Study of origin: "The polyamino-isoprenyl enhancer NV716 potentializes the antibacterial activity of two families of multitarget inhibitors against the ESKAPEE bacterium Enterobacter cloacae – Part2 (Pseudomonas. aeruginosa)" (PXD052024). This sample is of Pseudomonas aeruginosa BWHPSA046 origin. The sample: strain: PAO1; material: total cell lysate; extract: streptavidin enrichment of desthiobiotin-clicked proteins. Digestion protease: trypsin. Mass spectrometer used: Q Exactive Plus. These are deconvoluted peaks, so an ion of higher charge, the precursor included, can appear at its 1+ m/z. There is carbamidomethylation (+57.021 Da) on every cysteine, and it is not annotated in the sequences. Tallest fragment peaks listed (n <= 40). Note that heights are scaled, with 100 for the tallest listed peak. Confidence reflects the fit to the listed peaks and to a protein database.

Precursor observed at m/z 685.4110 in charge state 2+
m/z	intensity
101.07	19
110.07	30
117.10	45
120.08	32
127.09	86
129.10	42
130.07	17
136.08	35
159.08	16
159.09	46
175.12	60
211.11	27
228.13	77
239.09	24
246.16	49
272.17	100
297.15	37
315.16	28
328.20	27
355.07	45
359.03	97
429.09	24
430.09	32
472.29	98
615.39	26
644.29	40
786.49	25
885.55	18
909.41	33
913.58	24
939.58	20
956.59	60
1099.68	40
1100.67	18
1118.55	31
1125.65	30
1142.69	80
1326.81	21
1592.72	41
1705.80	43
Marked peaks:
m/z 175.12: y1 +R
m/z 615.39: y5
m/z 786.49: y6 +K(carb)
m/z 885.55: y7 +V
m/z 956.59: y8 +A
m/z 1142.69: y10 +SV
m/z 228.13: b2 +VQ
m/z 315.16: b3 +S
m/z 1125.65: y10-17
m/z 211.11: b2-17
m/z 297.15: b3-18
m/z 101.07: Imm-Q
Peptide candidates:
1) VQSVAVK(carb)LVVER: strong, 90%
Elemental formula: C60H108N18O18
Calculated mass: 1368.8089 Da
Error: -1.1 ppm
Matched intensity: 30%
Backbone bonds with an ion: 7 of 11
Protein's organism: Pseudomonas aeruginosa
Residues whose order the peaks leave open: V1-Q2, L8-E11